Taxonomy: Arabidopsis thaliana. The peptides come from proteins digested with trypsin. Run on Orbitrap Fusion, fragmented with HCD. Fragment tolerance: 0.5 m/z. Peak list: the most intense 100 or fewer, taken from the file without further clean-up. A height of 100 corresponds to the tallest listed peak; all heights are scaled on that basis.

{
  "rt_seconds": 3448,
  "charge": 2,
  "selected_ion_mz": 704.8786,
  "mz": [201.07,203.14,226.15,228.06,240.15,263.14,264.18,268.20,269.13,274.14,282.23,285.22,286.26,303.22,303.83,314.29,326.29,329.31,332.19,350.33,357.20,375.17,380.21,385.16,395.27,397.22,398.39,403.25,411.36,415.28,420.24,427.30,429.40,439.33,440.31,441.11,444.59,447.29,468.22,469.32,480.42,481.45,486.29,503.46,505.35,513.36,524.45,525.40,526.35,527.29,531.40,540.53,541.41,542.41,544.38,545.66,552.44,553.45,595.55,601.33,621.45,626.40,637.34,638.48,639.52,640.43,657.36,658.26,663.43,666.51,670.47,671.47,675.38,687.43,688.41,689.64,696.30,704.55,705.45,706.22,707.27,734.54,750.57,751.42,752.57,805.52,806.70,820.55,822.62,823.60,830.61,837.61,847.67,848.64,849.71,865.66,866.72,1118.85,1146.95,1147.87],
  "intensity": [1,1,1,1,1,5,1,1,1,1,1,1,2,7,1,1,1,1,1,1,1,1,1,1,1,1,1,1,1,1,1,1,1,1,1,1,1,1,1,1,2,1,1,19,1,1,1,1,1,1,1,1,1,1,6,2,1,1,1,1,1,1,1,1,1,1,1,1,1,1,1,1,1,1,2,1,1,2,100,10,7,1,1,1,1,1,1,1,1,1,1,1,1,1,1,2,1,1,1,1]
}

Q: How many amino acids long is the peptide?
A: Its length is 13 residues.

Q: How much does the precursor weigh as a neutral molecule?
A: A neutral mass of 1407.743 Da follows from (m/z − 1.00728) × 2.

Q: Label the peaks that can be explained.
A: 263.14 [y2 +PM[Oxidation]], 447.29 [y4 +PS], 544.38 [y5 +P], 657.36 [y6 +L], 314.29 [b3 +AKN], 524.45 [b5 +PL], 865.66 [b8 +DLL], 332.19 [y3-H2O], 526.35 [y5-H2O], 847.67 [b8-H2O], 848.64 [b8-NH3], 286.26 [a3], 525.40 [b5 13C], 527.29 [y5-H2O 13C], 658.26 [y6 13C], 849.71 [b8-NH3 13C], 866.72 [b8 13C]

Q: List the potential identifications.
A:
* AKNPLDLLPPSPM[Oxidation]	0.99

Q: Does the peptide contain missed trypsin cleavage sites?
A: Yes; the enzyme missed 1, after K2.

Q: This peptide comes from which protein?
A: Probable elongation factor 1-gamma 1 (At1g09640, O04487), residues 254 to 266; it is shared, with other genes numbering 4.